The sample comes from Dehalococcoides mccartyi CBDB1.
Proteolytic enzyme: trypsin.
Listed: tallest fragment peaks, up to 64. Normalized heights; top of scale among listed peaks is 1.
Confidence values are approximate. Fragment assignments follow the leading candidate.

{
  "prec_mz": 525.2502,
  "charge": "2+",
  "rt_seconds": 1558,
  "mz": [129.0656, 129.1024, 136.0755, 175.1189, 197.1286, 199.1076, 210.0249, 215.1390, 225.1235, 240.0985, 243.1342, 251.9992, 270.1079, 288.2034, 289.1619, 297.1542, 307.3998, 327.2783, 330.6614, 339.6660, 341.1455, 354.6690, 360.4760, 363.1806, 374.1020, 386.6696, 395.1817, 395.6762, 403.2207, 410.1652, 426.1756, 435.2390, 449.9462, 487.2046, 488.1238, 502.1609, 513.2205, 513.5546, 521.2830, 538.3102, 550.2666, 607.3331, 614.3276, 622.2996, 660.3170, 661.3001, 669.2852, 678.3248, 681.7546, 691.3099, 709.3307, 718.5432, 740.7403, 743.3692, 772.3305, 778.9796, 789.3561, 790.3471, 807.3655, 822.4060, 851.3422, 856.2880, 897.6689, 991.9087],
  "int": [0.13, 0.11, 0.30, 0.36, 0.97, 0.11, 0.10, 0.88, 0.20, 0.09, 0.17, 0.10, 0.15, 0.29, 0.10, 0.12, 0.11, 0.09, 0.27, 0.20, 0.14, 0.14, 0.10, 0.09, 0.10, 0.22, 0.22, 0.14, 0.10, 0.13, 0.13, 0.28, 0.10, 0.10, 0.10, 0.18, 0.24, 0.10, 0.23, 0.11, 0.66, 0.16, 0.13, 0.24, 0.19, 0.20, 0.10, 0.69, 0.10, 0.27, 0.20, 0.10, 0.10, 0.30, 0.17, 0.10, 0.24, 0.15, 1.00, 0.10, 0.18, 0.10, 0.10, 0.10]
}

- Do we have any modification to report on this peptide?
  Yes. To be listed: oxidation on M6.

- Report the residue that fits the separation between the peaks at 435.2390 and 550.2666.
  The gap comes to 115.0276. The residue that fits is aspartate (D), residue mass 115.0269.

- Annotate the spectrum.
  y1+ (175.1189), y2+ (288.2034), y3+ (435.2390), y4+ (550.2666), y5+ (678.3248), y5++ (339.6660), y6+ (807.3655), b2+ (243.1342), y5-CH4SO+ (614.3276), y5-H2O+ (660.3170), y5-NH3+ (661.3001), y5-H2O++ (330.6614), y6-CH4SO+ (743.3692), y6-H2O+ (789.3561), y6-NH3+ (790.3471), y6-H2O++ (395.1817), y6-NH3++ (395.6762), b2-H2O+ (225.1235), a2+ (215.1390)

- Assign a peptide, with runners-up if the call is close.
  EIEQDM[Oxidation]LR, probability 99%

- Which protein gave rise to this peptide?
  Type-4 uracil-DNA glycosylase (cbdbA391, A0A916NUB6), residues 171 to 178.

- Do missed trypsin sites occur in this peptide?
  No missed cleavages.

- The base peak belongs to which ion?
  The annotation at m/z 807.3655 is y6+, which stands for the last 6 residues (EQDMLR), charge 1+.

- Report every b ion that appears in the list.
  b2.